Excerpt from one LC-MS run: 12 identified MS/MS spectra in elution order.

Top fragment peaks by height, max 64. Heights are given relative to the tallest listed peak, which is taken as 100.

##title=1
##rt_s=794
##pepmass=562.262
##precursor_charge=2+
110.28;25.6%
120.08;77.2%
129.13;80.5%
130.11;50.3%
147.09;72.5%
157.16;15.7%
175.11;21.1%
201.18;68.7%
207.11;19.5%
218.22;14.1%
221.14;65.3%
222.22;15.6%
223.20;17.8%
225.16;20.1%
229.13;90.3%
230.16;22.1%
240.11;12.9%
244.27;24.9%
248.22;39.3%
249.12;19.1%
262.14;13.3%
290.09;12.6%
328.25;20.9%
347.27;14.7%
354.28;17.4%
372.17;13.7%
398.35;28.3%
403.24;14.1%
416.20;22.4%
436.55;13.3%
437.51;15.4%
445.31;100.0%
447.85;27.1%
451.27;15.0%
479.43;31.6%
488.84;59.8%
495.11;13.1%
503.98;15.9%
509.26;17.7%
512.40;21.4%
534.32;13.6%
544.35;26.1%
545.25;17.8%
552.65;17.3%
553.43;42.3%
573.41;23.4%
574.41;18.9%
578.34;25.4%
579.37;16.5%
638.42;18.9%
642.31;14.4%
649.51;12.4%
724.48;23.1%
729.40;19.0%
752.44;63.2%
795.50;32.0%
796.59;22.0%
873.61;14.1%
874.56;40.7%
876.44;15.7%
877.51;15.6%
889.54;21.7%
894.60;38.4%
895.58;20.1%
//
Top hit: FSHNENFTK (firm, 99%)
Peaks accounted for: 445.31 -> y7++ | 129.13 -> y1-H2O | 147.09 -> y1 | 752.44 -> y6 | 488.84 -> y8++ | 553.43 -> p-H2O++ | 248.22 -> y2 | 110.28 -> immonium H | 889.54 -> y7 | 207.11 -> a2 | 729.40 -> b6 | 638.42 -> y5 | 509.26 -> y4 | 354.28 -> b3-H2O | 876.44 -> b7 | 372.17 -> b3

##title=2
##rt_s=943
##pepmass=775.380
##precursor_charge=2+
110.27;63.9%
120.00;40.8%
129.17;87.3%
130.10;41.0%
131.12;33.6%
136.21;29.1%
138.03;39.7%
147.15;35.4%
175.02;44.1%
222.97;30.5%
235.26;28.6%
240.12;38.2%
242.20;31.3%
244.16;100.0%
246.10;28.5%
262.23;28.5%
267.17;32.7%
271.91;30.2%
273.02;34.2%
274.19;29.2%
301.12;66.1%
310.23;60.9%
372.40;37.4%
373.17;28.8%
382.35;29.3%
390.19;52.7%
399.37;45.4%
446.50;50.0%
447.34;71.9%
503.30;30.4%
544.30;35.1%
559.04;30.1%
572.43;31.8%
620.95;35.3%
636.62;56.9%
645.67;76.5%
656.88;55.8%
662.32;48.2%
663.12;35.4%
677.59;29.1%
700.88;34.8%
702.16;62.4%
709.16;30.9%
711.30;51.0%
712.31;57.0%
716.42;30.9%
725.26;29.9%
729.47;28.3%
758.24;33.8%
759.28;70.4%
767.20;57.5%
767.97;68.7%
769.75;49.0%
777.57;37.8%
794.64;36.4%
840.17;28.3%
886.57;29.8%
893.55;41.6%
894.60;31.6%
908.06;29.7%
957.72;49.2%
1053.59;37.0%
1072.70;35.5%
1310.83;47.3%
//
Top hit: NFHEEPHVLHYK (firm, 99%)
Peaks accounted for: 244.16 -> b2-H2O | 129.17 -> y1-H2O | 447.34 -> y3 | 110.27 -> immonium H | 310.23 -> y2 | 399.37 -> b3 | 893.55 -> y7 | 120.00 -> immonium F | 147.15 -> y1 | 382.35 -> b3-NH3 | 136.21 -> immonium Y | 262.23 -> b2

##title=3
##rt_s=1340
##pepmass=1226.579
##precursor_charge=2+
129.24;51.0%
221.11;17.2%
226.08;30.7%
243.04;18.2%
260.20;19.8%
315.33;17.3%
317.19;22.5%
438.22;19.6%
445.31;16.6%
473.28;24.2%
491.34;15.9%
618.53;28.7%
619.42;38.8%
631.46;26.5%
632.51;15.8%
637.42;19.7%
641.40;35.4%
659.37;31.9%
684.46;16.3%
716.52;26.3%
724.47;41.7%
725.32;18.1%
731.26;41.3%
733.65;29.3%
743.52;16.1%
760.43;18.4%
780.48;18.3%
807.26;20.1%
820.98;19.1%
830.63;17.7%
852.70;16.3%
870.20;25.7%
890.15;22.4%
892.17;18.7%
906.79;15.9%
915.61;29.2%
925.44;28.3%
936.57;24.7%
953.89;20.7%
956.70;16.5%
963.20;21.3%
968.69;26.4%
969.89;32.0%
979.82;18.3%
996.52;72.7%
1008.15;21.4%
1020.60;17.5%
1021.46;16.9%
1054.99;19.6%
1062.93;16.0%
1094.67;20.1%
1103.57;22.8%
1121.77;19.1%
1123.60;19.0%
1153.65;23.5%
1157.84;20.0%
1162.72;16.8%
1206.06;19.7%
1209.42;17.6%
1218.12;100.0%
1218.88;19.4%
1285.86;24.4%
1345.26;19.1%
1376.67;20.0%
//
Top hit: ETNKWTVNVESNDSDDKETIK (good, 90%)
Peaks accounted for: 129.24 -> y1-H2O | 641.40 -> b5-H2O | 659.37 -> b5 | 733.65 -> y6 | 618.53 -> y5 | 631.46 -> a5 | 716.52 -> y6-NH3 | 473.28 -> b4 | 317.19 -> a3 | 260.20 -> y2 | 760.43 -> b6 | 445.31 -> a4 | 956.70 -> b8-NH3 | 743.52 -> b6-NH3

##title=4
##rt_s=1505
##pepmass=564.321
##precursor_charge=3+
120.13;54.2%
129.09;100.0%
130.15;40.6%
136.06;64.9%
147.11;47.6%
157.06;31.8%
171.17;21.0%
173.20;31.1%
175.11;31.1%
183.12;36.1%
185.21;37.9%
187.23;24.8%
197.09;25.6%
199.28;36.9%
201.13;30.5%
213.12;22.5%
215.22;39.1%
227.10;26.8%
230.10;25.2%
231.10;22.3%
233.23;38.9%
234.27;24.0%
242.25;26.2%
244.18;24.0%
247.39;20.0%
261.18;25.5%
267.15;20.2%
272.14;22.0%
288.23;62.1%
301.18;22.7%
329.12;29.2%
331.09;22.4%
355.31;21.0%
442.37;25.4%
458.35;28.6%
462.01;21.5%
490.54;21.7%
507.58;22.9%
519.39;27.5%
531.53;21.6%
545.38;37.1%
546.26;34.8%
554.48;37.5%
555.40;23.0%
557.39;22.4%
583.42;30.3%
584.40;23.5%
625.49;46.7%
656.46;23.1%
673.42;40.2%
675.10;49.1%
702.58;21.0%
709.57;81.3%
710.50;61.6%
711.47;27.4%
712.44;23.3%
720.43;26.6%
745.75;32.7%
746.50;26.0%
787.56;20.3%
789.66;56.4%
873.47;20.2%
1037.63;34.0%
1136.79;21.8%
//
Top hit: LSAAVIVNFSKDKNGK (firm, 99%)
Peaks accounted for: 129.09 -> y1-H2O | 789.66 -> y15++ | 120.13 -> immonium F | 675.10 -> y12++ | 147.11 -> y1 | 625.49 -> y11++ | 183.12 -> b2-H2O | 1037.63 -> y9 | 745.75 -> y14++ | 173.20 -> a2 | 201.13 -> b2 | 458.35 -> b9++ | 519.39 -> y9++ | 442.37 -> b5 | 244.18 -> a3 | 301.18 -> y3-NH3 | 272.14 -> b3 | 1136.79 -> y10

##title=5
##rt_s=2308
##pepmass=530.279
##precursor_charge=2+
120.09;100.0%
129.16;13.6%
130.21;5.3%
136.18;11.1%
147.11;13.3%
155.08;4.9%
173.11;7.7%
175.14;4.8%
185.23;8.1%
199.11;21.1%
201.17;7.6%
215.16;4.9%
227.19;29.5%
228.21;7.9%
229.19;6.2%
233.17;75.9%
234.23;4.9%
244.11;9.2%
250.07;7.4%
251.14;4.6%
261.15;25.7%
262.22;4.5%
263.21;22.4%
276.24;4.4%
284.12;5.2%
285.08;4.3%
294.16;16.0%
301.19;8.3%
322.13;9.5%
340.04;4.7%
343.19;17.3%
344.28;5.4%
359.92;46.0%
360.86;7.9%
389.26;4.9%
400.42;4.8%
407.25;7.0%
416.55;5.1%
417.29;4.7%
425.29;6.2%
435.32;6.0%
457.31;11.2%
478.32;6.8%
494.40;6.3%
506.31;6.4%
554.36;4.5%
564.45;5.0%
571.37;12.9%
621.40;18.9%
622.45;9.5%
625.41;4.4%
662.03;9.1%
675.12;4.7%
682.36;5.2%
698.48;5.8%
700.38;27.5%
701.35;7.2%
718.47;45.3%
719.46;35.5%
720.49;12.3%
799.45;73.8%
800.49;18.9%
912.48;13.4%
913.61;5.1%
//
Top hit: FLVENYFK (firm, 99%)
Peaks accounted for: 233.17 -> a2 | 799.45 -> y6 | 359.92 -> b3 | 700.38 -> y5 | 261.15 -> b2 | 800.49 -> y6 13C | 294.16 -> y2 | 129.16 -> y1-H2O | 912.48 -> y7 | 147.11 -> y1 | 571.37 -> y4 | 457.31 -> y3 | 136.18 -> immonium Y | 360.86 -> b3 13C | 701.35 -> y5 13C | 682.36 -> y5-H2O | 554.36 -> y4-NH3 | 276.24 -> y2-H2O

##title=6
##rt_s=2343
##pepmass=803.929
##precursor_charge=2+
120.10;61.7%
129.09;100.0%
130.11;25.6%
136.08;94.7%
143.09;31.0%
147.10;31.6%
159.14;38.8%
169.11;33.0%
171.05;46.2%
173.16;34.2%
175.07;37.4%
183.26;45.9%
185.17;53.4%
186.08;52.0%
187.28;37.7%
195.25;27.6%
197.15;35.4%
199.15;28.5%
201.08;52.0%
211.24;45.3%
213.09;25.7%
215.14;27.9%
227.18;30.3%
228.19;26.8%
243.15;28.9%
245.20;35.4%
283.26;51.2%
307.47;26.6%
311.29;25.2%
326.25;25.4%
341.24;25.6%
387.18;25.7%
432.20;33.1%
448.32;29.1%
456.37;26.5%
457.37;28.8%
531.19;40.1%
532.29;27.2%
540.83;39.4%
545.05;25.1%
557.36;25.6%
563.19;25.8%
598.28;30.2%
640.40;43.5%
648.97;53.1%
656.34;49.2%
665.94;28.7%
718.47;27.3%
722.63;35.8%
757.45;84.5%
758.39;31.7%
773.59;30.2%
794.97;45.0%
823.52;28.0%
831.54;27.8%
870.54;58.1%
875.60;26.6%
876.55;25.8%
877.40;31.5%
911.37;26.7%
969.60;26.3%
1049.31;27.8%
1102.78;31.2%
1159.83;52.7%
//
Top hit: YFHGNLNFINIVR (firm, 99%)
Peaks accounted for: 120.10 -> immonium F | 648.97 -> y11++ | 1159.83 -> y10 | 283.26 -> a2 | 794.97 -> p-H2O++ | 175.07 -> y1 | 722.63 -> y12++ | 1102.78 -> y9 | 448.32 -> b3 | 875.60 -> y7 | 387.18 -> y3 | 311.29 -> b2

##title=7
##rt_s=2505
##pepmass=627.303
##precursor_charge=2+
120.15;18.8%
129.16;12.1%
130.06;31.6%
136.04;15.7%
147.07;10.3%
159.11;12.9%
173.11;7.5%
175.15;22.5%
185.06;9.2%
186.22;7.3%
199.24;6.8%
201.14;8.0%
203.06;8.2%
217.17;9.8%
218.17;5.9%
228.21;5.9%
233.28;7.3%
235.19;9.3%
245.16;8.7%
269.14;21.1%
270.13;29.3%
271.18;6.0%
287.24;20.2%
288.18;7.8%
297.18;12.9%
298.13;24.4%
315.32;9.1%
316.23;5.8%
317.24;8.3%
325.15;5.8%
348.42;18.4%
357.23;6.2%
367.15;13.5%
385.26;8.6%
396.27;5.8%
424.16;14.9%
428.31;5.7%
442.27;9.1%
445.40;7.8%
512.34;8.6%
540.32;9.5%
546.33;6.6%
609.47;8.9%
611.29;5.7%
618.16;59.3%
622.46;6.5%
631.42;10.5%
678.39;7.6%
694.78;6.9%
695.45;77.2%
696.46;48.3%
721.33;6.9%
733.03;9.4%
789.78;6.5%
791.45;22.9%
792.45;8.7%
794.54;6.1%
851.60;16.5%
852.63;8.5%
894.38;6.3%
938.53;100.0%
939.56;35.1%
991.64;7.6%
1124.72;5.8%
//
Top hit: DSIFC[Carbamidomethyl]WQVAK (firm, 99%)
Peaks accounted for: 938.53 -> y7 | 618.16 -> p-H2O++ | 939.56 -> y7 13C | 130.06 -> y1-NH3 | 298.13 -> b3-H2O | 791.45 -> y6 | 175.15 -> a2 | 120.15 -> immonium F | 159.11 -> immonium W | 129.16 -> y1-H2O | 631.42 -> y5 | 147.07 -> y1 | 185.06 -> b2-H2O | 792.45 -> y6 13C | 317.24 -> y3 | 203.06 -> b2 | 201.14 -> y2-NH3 | 396.27 -> y6++ | 428.31 -> y4-NH3

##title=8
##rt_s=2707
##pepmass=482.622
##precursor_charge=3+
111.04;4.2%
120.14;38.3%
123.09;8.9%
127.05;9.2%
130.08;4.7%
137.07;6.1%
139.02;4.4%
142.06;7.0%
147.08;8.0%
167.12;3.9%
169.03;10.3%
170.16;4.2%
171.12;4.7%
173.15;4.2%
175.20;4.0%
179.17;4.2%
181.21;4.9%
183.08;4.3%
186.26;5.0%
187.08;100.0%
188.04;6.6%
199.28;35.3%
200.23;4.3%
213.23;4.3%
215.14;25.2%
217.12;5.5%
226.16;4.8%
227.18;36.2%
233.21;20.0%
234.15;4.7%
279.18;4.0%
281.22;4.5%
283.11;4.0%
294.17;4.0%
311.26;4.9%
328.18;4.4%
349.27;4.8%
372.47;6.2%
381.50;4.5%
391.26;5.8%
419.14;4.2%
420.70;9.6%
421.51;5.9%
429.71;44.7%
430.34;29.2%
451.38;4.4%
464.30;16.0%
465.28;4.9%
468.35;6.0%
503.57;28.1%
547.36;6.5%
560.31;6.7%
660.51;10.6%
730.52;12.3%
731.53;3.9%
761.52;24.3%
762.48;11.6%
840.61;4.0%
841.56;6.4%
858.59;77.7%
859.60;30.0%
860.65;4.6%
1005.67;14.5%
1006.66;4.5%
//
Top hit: DVILFPTLRPFK (firm, 99%)
Peaks accounted for: 187.08 -> a2 | 858.59 -> y7 | 429.71 -> y7++ | 120.14 -> immonium F | 859.60 -> y7 13C | 503.57 -> y8++ | 215.14 -> b2 | 761.52 -> y6 | 1005.67 -> y8 | 762.48 -> y6 13C | 660.51 -> y5 | 147.08 -> y1 | 547.36 -> y4 | 841.56 -> y7-NH3 | 391.26 -> y3 | 381.50 -> y6++ | 1006.66 -> y8 13C | 328.18 -> b3 | 840.61 -> y7-H2O | 294.17 -> y2

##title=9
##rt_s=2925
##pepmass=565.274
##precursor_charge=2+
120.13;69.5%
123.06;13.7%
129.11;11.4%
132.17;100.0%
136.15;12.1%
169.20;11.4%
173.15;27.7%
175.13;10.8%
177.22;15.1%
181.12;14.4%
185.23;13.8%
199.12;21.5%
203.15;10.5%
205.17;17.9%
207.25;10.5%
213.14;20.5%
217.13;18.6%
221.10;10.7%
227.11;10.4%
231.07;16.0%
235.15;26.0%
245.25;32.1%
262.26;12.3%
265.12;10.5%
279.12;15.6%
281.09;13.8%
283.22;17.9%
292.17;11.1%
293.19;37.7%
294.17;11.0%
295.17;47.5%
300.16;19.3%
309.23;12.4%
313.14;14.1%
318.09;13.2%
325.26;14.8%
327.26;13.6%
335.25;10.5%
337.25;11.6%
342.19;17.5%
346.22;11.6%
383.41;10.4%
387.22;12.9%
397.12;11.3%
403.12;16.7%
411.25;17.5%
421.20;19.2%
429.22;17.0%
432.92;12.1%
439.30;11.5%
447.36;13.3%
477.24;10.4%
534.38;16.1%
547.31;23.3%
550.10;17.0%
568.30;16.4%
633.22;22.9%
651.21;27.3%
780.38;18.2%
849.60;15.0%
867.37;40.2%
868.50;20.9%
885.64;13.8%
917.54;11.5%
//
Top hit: FGFSETESII (firm, 99%)
Peaks accounted for: 132.17 -> y1 | 867.37 -> b8-H2O | 245.25 -> y2 | 868.50 -> b8-H2O 13C | 421.20 -> b4-H2O | 780.38 -> b7-H2O | 205.17 -> b2 | 411.25 -> a4 | 568.30 -> b5 | 177.22 -> a2 | 439.30 -> b4

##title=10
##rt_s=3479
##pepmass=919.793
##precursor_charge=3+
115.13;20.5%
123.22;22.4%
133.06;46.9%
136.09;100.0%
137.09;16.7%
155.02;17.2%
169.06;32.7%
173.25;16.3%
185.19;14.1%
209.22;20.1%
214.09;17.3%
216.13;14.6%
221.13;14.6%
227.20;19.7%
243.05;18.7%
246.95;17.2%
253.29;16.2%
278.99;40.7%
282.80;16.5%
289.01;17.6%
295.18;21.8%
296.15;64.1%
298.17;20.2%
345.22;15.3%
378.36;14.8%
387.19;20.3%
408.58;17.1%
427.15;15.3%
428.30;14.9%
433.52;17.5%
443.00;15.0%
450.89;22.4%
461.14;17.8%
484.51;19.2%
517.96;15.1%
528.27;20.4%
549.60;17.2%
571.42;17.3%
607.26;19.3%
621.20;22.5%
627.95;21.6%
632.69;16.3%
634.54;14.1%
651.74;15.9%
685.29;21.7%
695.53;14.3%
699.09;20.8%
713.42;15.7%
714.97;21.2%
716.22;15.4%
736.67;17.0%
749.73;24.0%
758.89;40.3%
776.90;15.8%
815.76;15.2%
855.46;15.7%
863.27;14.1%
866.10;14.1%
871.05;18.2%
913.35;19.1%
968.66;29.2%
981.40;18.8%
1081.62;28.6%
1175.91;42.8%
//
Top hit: SGATGRPVELLC[Carbamidomethyl]QFLLNQSNYIYN (good, 90%)
Peaks accounted for: 136.09 -> immonium Y | 296.15 -> y2 | 133.06 -> y1 | 758.89 -> b14++ | 968.66 -> b10 | 1081.62 -> b11 | 621.20 -> b12++ | 685.29 -> b13++ | 115.13 -> y1-H2O | 855.46 -> b9 | 815.76 -> b15++ | 216.13 -> b3

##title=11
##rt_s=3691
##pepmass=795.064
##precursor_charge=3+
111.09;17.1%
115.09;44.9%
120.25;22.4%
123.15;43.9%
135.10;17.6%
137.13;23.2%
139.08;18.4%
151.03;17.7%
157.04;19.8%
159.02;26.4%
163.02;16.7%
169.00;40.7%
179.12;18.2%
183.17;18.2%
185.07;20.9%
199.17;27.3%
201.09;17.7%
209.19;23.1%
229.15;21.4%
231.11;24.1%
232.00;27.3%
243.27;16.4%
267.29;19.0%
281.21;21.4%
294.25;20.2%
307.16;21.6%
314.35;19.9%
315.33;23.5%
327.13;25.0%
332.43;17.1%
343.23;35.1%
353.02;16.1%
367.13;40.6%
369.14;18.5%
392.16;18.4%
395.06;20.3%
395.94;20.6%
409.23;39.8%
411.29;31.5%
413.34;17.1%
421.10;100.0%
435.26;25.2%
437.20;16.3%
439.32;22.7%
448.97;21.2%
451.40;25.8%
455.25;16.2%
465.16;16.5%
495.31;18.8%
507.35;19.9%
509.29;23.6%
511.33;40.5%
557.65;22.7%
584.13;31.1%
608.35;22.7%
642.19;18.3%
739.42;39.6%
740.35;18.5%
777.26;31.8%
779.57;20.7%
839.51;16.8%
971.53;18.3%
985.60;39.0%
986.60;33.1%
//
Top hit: LDNIADIAC[Carbamidomethyl]AGANVFVMGSGLFK (good, 90%)
Peaks accounted for: 739.42 -> y7 | 985.60 -> y9 | 343.23 -> b3 | 509.29 -> b5-H2O | 315.33 -> a3 | 439.32 -> b4-NH3 | 608.35 -> y6 | 120.25 -> immonium F | 229.15 -> b2 | 779.57 -> y15++ | 294.25 -> y2 | 740.35 -> y7 13C | 201.09 -> a2

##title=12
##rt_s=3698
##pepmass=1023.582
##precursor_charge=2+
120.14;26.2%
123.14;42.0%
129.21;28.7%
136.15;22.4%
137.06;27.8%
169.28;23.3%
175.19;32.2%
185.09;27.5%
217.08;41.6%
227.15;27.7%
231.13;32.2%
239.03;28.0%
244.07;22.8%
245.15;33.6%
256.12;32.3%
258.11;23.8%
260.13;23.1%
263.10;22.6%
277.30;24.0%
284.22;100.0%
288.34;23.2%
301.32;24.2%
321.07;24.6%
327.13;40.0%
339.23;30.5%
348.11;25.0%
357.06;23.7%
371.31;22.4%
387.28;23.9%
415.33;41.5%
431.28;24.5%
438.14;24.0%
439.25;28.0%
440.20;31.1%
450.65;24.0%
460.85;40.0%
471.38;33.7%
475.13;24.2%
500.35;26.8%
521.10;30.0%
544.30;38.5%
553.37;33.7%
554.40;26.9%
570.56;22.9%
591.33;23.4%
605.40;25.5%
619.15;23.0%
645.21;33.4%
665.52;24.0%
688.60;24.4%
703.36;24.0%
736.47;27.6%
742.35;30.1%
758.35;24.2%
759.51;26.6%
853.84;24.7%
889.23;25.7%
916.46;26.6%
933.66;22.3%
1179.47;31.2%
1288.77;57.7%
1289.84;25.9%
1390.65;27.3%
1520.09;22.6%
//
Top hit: IGIMIETPASAIIAEYLIK (good, 90%)
Peaks accounted for: 284.22 -> b3 | 1288.77 -> y12 | 415.33 -> b4 | 645.21 -> y12++ | 256.12 -> a3 | 129.21 -> y1-H2O | 736.47 -> y6 | 500.35 -> a5 | 1289.84 -> y12 13C | 758.35 -> b7 | 665.52 -> y5 | 387.28 -> a4 | 260.13 -> y2 | 136.15 -> immonium Y

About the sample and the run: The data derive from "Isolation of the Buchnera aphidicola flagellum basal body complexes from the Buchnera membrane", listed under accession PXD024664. Species sampled: Buchnera aphidicola str. APS (Acyrthosiphon pisum). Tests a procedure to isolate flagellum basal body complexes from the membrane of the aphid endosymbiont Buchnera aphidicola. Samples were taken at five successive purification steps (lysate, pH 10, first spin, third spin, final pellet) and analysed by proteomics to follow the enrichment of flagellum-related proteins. Protease: trypsin. The data come from Orbitrap Fusion. Fragment tolerance: 0.5 m/z.